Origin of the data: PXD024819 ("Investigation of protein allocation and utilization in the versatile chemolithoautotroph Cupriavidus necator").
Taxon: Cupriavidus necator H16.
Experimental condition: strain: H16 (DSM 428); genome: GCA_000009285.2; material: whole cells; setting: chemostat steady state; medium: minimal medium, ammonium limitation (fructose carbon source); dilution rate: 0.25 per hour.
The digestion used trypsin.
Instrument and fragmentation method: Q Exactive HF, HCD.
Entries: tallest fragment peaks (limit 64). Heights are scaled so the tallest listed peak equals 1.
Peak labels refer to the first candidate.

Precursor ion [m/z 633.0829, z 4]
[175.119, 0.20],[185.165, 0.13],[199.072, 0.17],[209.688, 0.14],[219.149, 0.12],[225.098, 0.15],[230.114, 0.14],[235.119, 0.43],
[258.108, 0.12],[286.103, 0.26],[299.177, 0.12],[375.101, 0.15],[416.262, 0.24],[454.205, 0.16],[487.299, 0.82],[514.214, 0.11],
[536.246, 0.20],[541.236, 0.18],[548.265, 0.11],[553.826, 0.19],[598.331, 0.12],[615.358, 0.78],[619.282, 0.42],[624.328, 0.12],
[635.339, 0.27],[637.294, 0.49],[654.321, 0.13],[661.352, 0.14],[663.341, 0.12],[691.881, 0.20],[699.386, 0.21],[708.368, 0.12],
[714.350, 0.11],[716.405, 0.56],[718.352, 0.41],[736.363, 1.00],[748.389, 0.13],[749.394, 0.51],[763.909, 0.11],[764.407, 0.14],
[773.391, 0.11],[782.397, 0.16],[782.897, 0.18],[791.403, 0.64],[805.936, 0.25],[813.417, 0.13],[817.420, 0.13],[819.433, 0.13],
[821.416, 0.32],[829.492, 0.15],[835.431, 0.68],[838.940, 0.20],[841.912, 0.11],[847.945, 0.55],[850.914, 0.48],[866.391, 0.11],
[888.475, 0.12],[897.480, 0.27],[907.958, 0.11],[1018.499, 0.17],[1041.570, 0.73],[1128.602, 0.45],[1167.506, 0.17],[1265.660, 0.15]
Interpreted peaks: y1 at 175.119 | int. HS at 225.098 | int. TQ at 230.114 | b2 at 235.119 | y3 at 416.262 | int. STQH at 454.205 | y4 at 487.299 | b5 at 536.246 | y5-17 at 598.331 | y5 at 615.358 | b6-18 at 619.282 | b6 at 637.294 | a7 at 708.368 | y6 at 716.405 | b7-18 at 718.352 | b7 at 736.363 | y14-18^2 at 782.397 | y14-17^2 at 782.897 | y14^2 at 791.403 | b8-18 at 817.420 | y7 at 829.492 | b8 at 835.431 | y15-18^2 at 838.940 | b16-18^2 at 841.912 | y15^2 at 847.945 | b16^2 at 850.914 | y16-18^2 at 888.475 | y16^2 at 897.480 | y9 at 1041.570 | y10 at 1128.602 | y11 at 1265.660
Best match: PHSVDTVVLSTQHSPDITQAQIR (prob. 99%)
Calculated monoisotopic mass: 2528.2983 Da | Precursor error: +1.7 ppm | Bond coverage: 15 of 22 | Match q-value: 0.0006 | Species: Cupriavidus necator